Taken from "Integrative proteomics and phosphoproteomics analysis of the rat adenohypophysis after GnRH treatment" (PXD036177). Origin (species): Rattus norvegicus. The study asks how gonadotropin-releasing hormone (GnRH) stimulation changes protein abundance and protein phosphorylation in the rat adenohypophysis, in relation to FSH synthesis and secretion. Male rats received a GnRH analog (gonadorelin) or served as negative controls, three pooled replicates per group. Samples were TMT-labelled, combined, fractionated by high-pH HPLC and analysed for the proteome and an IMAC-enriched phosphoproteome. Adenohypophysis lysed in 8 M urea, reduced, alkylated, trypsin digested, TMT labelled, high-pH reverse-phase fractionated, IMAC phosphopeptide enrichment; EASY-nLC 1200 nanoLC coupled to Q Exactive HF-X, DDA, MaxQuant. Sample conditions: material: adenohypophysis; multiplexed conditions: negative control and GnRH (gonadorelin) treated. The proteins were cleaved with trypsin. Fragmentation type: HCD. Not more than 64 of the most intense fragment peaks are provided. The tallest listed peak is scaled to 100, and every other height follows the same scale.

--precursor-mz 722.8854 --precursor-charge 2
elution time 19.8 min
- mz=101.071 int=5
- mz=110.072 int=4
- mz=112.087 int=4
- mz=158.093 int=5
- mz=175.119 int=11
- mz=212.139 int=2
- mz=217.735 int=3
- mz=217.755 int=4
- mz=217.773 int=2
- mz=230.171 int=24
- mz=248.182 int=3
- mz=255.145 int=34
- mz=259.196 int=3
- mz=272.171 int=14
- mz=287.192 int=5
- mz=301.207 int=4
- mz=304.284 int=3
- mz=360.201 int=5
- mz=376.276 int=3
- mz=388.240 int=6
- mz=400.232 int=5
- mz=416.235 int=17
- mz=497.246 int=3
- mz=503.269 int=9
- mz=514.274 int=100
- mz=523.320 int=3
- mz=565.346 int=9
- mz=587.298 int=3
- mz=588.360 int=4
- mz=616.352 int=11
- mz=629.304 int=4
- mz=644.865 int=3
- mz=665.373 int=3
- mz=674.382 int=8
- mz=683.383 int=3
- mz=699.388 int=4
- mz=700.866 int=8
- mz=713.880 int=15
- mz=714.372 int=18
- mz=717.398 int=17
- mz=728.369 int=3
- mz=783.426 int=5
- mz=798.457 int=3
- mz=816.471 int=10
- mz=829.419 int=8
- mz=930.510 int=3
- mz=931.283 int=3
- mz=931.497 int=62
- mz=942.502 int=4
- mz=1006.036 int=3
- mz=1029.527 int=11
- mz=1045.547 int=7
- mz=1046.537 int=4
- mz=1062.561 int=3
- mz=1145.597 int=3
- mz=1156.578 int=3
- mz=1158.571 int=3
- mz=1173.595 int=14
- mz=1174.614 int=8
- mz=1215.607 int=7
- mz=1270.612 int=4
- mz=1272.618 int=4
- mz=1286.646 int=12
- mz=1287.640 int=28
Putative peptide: (+229.16)-GESLTVDNQPR (confidence 0.99)
PTMs: a TMT 6/10/11-plex tag on the N-terminus
Formula: C57[13C]4H102N17[15N]O22
Calculated monoisotopic mass: 1443.7521 Da
Intensity explained: 74%
Observed mass: 1443.756 Da
Residues the ladder does not order: none
Fragment matches:
- mz=101.071 int=5 immonium Q
- mz=110.072 int=4 unknown
- mz=112.087 int=4 immonium R-NH3
- mz=158.093 int=5 y(1)-NH3
- mz=175.119 int=11 y(1)
- mz=212.139 int=2 unknown
- mz=217.735 int=3 unknown
- mz=217.755 int=4 unknown
- mz=217.773 int=2 unknown
- mz=230.171 int=24 cleaved tag
- mz=248.182 int=3 unknown
- mz=255.145 int=34 y(2)-NH3
- mz=259.196 int=3 a(1)
- mz=272.171 int=14 y(2)
- mz=287.192 int=5 b(1)
- mz=301.207 int=4 unknown
- mz=304.284 int=3 unknown
- mz=360.201 int=5 unknown
- mz=376.276 int=3 unknown
- mz=388.240 int=6 a(2)
- mz=400.232 int=5 y(3)
- mz=416.235 int=17 b(2)
- mz=497.246 int=3 y(4)-NH3
- mz=503.269 int=9 b(3)
- mz=514.274 int=100 y(4)
- mz=523.320 int=3 unknown
- mz=565.346 int=9 unknown
- mz=587.298 int=3 unknown
- mz=588.360 int=4 a(4)
- mz=616.352 int=11 b(4)
- mz=629.304 int=4 y(5)
- mz=644.865 int=3 unknown
- mz=665.373 int=3 unknown
- mz=674.382 int=8 unknown
- mz=683.383 int=3 unknown
- mz=699.388 int=4 b(5)-H2O
- mz=700.866 int=8 unknown
- mz=713.880 int=15 parent-H2O^2
- mz=714.372 int=18 parent-NH3^2
- mz=717.398 int=17 b(5)
- mz=728.369 int=3 y(6)
- mz=783.426 int=5 unknown
- mz=798.457 int=3 b(6)-H2O
- mz=816.471 int=10 b(6)
- mz=829.419 int=8 y(7)
- mz=930.510 int=3 unknown
- mz=931.283 int=3 unknown
- mz=931.497 int=62 b(7)
- mz=942.502 int=4 y(8)
- mz=1006.036 int=3 unknown
- mz=1029.527 int=11 y(9)
- mz=1045.547 int=7 b(8)
- mz=1046.537 int=4 unknown
- mz=1062.561 int=3 unknown
- mz=1145.597 int=3 a(9)
- mz=1156.578 int=3 b(9)-NH3
- mz=1158.571 int=3 y(10)
- mz=1173.595 int=14 b(9)
- mz=1174.614 int=8 unknown
- mz=1215.607 int=7 unknown
- mz=1270.612 int=4 unknown
- mz=1272.618 int=4 unknown
- mz=1286.646 int=12 unknown
- mz=1287.640 int=28 unknown